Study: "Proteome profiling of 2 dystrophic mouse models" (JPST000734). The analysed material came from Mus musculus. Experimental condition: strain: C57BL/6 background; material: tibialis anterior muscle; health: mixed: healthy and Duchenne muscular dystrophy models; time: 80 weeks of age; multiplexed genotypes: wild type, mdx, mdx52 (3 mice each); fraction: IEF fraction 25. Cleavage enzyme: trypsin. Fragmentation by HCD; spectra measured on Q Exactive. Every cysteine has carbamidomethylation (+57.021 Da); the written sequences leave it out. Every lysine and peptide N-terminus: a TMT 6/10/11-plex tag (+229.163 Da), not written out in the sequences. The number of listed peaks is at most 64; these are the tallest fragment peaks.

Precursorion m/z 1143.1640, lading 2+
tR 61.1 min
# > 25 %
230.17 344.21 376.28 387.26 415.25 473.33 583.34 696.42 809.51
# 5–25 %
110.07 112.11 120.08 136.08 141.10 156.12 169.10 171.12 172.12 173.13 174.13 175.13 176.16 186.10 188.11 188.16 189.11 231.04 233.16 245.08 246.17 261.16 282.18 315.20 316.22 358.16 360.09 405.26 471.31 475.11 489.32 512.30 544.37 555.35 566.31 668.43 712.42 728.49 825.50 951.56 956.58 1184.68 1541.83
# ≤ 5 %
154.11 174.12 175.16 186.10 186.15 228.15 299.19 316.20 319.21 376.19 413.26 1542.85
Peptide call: no reliable match